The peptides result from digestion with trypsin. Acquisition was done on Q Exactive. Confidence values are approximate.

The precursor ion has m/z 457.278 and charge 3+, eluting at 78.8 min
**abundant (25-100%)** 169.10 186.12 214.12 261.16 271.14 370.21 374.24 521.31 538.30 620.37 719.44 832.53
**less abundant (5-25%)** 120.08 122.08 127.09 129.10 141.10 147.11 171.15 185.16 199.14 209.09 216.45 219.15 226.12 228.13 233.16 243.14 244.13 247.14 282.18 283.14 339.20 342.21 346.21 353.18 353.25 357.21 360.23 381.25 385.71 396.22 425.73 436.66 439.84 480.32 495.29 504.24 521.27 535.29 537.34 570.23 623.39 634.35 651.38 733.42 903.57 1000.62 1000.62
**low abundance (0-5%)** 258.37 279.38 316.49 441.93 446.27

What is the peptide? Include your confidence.
#1 NVGVPALVVFLNK (firm, 99%)

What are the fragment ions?
immonium F 120.08
y1-H2O 129.10
internal PA-CO 141.10
y1 147.11
internal PA 169.10
internal VV-CO 171.15
a2 186.12
internal VV 199.14
b2 214.12
internal VF-CO 219.15
internal LN 228.13
a3 243.14
y2-NH3 244.13
internal VF 247.14
y2 261.16
b3 271.14
internal PAL 282.18
a4 342.21
internal VVF 346.21
b4-NH3 353.18
y3-NH3 357.21
y6²⁺ 360.23
b4 370.21
y3 374.24
internal VPAL 381.25
internal PALVV 480.32
b6-NH3 521.27
y4 521.31
b6 538.30
y5 620.37
a7 623.39
b7-NH3 634.35
b7 651.38
y6 719.44
b8-NH3 733.42
y7 832.53
y8 903.57
y9 1000.62

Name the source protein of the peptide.
Elongation factor Tu (tuf, P64028), residues 125 to 137.

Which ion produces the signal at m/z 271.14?
The ion b3 gives the peak at m/z 271.14; it corresponds to the first 3 residues (NVG), charge 1+.